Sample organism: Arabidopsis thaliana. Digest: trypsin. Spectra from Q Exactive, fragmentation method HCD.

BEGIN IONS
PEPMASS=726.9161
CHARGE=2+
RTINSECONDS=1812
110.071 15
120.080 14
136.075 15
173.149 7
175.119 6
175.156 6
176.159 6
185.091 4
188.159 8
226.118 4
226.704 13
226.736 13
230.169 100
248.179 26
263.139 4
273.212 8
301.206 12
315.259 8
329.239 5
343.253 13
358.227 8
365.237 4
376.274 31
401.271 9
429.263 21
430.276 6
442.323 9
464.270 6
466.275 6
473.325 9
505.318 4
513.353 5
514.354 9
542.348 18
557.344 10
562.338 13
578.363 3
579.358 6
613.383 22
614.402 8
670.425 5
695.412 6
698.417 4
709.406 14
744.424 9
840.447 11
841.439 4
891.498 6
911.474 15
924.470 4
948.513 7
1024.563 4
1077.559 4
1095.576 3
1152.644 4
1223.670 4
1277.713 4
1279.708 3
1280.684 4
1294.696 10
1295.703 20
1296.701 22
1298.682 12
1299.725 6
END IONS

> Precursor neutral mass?
It comes to 1451.818 Da, via (m/z − 1.00728) × 2.

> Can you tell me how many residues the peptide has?
Length: 10 residues.

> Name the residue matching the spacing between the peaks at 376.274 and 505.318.
For a gap of 129.044, the match is glutamate (E), with residue mass 129.043.

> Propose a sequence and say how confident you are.
[+229.1629]-AGAIAMFGEK[+229.1629] 0.99

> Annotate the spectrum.
120.080 [imm(F)], 230.169 [whole tag], 273.212 [a1], 301.206 [b1], 358.227 [b2], 376.274 [y1], 401.271 [a3], 429.263 [b3], 505.318 [y2], 514.354 [a4], 542.348 [b4], 562.338 [y3], 613.383 [b5], 709.406 [y4], 744.424 [b6], 840.447 [y5], 841.439 [y5 13C], 891.498 [b7], 911.474 [y6], 948.513 [b8], 1024.563 [y7], 1077.559 [b9]

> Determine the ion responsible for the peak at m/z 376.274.
m/z 376.274 is y1: the last residue (K), charge 1+.

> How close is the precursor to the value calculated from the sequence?
That is an error of -2.5 ppm, since the calculated m/z is 726.9179.

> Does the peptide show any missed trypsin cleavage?
There are none.